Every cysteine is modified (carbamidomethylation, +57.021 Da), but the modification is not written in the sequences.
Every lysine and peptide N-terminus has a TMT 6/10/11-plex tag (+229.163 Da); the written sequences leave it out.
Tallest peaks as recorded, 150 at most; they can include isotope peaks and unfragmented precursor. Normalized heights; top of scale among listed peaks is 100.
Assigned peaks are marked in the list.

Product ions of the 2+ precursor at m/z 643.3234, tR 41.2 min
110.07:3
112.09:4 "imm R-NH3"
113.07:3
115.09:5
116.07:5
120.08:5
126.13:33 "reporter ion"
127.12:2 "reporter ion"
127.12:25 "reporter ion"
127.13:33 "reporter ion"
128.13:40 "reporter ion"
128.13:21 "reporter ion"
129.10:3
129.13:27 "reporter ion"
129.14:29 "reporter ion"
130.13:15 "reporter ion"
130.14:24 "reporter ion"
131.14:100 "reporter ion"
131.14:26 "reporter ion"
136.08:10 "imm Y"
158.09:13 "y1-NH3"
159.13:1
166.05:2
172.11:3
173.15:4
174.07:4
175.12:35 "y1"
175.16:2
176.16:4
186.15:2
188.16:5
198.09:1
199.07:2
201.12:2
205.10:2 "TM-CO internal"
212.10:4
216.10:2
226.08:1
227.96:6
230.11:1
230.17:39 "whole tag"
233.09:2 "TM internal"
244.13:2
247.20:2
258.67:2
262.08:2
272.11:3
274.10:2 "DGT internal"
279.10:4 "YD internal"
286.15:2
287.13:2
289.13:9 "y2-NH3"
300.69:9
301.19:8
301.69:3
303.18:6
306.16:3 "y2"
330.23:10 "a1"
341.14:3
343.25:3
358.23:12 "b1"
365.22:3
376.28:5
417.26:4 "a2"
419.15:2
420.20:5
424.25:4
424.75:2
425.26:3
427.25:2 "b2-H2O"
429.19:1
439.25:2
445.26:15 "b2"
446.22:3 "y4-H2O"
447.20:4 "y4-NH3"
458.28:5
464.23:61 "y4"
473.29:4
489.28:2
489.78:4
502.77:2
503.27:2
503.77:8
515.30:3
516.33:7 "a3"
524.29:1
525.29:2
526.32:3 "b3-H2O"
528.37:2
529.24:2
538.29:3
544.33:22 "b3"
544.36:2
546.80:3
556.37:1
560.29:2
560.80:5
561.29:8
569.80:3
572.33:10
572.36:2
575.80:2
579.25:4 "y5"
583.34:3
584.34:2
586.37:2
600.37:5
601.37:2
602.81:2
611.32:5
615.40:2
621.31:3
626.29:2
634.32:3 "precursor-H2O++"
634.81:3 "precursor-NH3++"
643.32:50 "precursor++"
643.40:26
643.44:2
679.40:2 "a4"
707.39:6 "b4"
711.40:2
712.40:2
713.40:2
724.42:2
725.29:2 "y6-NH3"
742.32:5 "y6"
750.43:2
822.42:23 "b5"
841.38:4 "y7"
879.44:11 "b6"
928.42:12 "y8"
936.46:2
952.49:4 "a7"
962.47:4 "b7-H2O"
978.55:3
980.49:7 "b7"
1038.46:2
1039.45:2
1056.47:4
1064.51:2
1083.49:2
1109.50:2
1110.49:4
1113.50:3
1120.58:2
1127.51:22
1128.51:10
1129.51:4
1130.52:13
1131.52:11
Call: QSVYDGTMR
Confidence: 0.99
Modified residues: only the fixed ones | Chemical formula: C51[13C]4H89N14[15N]O18S | Backbone bonds with an ion: 8 of 8 | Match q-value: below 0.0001 | Measured neutral mass: 1284.632 Da

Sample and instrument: This one is from Drosophila melanogaster. Experimental condition: material: embryos; time: 18-24 h after egg laying; extract: anti-HA immunoprecipitation; mixed conditions: BRWD3-HA IP and Oregon-R control IP, 3 replicates each. Enzymatic digestion was performed using trypsin. Setup: Orbitrap Fusion, HCD.